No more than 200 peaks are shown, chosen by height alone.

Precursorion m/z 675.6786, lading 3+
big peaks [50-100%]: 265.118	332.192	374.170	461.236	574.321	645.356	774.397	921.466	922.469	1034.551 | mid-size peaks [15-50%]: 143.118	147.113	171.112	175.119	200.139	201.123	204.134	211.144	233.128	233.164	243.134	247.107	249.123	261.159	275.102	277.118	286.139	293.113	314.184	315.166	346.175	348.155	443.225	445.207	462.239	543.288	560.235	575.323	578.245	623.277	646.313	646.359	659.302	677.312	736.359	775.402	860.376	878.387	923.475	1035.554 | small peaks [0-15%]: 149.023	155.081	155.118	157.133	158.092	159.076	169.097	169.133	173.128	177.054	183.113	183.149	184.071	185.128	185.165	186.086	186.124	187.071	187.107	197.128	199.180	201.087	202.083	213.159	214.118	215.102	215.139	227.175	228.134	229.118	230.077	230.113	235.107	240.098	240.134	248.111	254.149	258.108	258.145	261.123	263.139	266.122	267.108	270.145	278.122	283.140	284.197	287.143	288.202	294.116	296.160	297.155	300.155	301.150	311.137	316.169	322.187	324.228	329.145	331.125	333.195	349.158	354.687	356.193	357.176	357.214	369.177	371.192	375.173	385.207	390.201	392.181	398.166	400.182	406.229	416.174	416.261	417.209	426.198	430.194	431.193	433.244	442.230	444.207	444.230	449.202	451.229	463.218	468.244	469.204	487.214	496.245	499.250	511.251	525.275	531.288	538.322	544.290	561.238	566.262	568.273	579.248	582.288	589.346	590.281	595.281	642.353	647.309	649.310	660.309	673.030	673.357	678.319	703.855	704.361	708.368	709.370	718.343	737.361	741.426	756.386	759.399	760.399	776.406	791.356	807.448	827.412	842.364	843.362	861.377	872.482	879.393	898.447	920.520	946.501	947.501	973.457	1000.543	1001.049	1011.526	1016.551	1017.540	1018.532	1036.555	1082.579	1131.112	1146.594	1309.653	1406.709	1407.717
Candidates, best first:
#1 EYVADVNSIIFEAIEQGK	0.99
Elemental formula: C91H141N21O31 | Mass error: +1.8 ppm | Intensity explained: 69% | Backbone bonds with an ion: 16 of 17 | Source protein: Adenylosuccinate synthetase (purA, A3DK09) | Location: 198-215 | Species: Acetivibrio thermocellus
Annotated peaks:
921.466,y8
461.236,y4
645.356,y6
265.118,a2
1034.551,y9
774.397,y7
374.170,b3-H2O
922.469,y8 isotope
332.192,y3
574.321,y5
315.166,y3-NH3
277.118,internal FE
293.113,b2
286.139,internal VAD
443.225,y4-H2O
1035.554,y9 isotope
560.235,b5-H2O
204.134,y2
233.164,internal IF-CO
348.155,internal FEA
860.376,b8-H2O
243.134,internal IE
775.402,y7 isotope
646.359,y6 isotope
249.123,internal FE-CO
578.245,b5
261.159,internal IF
878.387,b8
314.184,y3-H2O
143.118,internal VA-CO
462.239,y4 isotope
659.302,b6-H2O
147.113,y1
201.123,internal SI
677.312,b6
445.207,b4-H2O
275.102,b2-H2O
575.323,y5 isotope
171.112,internal VA
923.475,y8 2nd isotope
157.133,internal AI-CO
187.107,y2-NH3
230.113,internal EQ-CO
215.139,internal IE-CO
861.377,b8-H2O isotope
173.128,internal SI-CO
392.181,b3
756.386,y7-H2O
329.145,internal DVN
199.180,internal II-CO
390.201,internal IFE
561.238,b5-H2O isotope
185.128,internal AI
215.102,internal DV
266.122,a2 isotope
201.087,internal EA
283.140,internal VNS-H2O
214.118,internal VN
1036.555,y9 2nd isotope
227.175,internal II
879.393,b8 isotope
375.173,b3-H2O isotope
400.182,internal ADVN
258.108,internal EQ
186.124,y2-H2O
240.098,internal EQ-H2O
202.083,internal NS
184.071,internal NS-H2O
349.158,internal FEA isotope
678.319,b6 isotope
776.406,y7 2nd isotope
660.309,b6-H2O isotope
183.113,internal SI-H2O
385.207,internal VADV
186.086,internal QG
791.356,b7
301.150,internal VNS
449.202,internal YVAD
416.174,internal DVNS
333.195,y3 isotope
294.116,b2 isotope
371.192,internal IEQ
579.248,b5 isotope
278.122,internal FE isotope
287.143,internal VAD isotope
973.457,b9-H2O
159.076,internal AD-CO
444.207,y4-NH3
463.218,b4
158.092,internal QG-CO
316.169,y3-NH3 isotope
444.230,y4-H2O isotope
187.071,internal AD
442.230,internal AIEQ
263.139,internal YV

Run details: The sample: organism: SEM1b microbial consortium (Ruminiclostridium thermocellum, Coprothermobacter proteolyticus, Methanothermobacter thermautotrophicus and others); material: cells from culture; medium: spruce cellulose medium; time: 18 h. The sample was digested using trypsin. Spectra were recorded on Q Exactive using HCD fragmentation.